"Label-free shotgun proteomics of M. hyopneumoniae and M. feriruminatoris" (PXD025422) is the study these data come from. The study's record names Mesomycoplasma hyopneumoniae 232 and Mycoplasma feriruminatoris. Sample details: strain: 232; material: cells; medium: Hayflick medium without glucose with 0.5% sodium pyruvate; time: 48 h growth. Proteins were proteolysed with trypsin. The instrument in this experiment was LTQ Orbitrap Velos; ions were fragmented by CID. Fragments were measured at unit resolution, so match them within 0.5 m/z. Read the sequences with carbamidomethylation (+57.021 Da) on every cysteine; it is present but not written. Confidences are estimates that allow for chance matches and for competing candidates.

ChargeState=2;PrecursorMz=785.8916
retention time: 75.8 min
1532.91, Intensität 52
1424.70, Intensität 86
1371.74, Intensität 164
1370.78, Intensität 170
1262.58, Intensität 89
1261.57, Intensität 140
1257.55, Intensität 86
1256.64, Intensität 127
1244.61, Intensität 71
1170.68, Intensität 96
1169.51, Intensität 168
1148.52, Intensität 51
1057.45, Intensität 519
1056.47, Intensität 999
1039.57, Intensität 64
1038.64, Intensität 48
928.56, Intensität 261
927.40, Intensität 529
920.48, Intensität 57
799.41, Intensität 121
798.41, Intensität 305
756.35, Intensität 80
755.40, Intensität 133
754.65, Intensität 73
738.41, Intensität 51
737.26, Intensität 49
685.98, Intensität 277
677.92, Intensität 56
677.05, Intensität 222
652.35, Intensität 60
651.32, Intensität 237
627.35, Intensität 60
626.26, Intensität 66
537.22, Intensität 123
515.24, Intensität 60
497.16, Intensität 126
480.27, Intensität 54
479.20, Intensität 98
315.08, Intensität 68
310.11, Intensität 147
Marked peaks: 310.11 y2, 537.22 y4, 651.32 y5, 798.41 y6, 927.40 y7, 1056.47 y8, 1169.51 y9, 1256.64 y10, 1370.78 y11, 685.98 y11²⁺, 315.08 b3, 515.24 b5, 920.48 b8, 1148.52 b10, 1261.57 b11, 1424.70 b12, 1039.57 y8-NH3, 677.05 y11-H2O²⁺, 497.16 b5-H2O, 626.26 b6-H2O, 755.40 b7-H2O, 1244.61 b11-NH3, 652.35 y5 M+1, 799.41 y6 M+1, 928.56 y7 M+1, 1057.45 y8 M+1, 1170.68 y9 M+1, 1257.55 y10 M+1, 1262.58 b11 M+1, 1371.74 y11 M+1
Possible sequences:
1) TVNSLEEFNNIYK, probability 99%
Molecular formula: C70H107N17O24; Calculated mass: 1569.7675 Da; Bond coverage: 11 of 12; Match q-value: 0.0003; Source protein: Uncharacterized protein (mhp351, Q600V3); Order taken from the database: T1-V2